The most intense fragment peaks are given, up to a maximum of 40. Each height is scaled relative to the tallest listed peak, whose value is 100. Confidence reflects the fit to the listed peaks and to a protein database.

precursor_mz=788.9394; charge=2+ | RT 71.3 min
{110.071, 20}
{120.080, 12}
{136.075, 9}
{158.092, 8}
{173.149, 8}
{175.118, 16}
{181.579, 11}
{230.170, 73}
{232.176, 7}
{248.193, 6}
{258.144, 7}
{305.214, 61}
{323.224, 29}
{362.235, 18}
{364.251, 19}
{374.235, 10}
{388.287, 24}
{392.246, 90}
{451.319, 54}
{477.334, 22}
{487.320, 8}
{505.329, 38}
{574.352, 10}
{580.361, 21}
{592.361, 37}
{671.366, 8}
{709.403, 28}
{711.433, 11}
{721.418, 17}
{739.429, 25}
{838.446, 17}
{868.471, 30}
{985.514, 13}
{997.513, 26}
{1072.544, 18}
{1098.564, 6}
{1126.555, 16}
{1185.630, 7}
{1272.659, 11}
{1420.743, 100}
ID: [TMTpro]-SISFEEEK[TMTpro] (confident)
PTMs: a TMTpro tag on the N-terminus and a TMTpro tag on K8
Elemental formula: C58[13C]14H115N11[15N]4O23
Mass error: +0.1 ppm
Backbone bonds with an ion: 7 of 7
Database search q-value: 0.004
Measured neutral mass: 1575.864 Da
Specificity: one end was not made by the enzyme
Order not shown by the fragments: none
Peak assignments:
{110.071, 20} = unknown
{120.080, 12} = imm. F
{136.075, 9} = unknown
{158.092, 8} = unknown
{173.149, 8} = unknown
{175.118, 16} = unknown
{181.579, 11} = unknown
{230.170, 73} = unknown
{232.176, 7} = unknown
{248.193, 6} = unknown
{258.144, 7} = unknown
{305.214, 61} = cleaved tag
{323.224, 29} = unknown
{362.235, 18} = unknown
{364.251, 19} = a1
{374.235, 10} = unknown
{388.287, 24} = unknown
{392.246, 90} = b1
{451.319, 54} = y1
{477.334, 22} = a2
{487.320, 8} = b2-H2O
{505.329, 38} = b2
{574.352, 10} = b3-H2O
{580.361, 21} = y2
{592.361, 37} = b3
{671.366, 8} = unknown
{709.403, 28} = y3
{711.433, 11} = a4
{721.418, 17} = b4-H2O
{739.429, 25} = b4
{838.446, 17} = y4
{868.471, 30} = b5
{985.514, 13} = y5
{997.513, 26} = b6
{1072.544, 18} = y6
{1098.564, 6} = a7
{1126.555, 16} = b7
{1185.630, 7} = y7
{1272.659, 11} = unknown
{1420.743, 100} = unknown

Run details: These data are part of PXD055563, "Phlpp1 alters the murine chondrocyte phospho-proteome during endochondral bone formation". Derived from Mus musculus. Sample details: material: chondrocytes; extract: total protein (unenriched); fraction: 12. Digestion was done with trypsin. What were the spectra measured on? Orbitrap Fusion Lumos.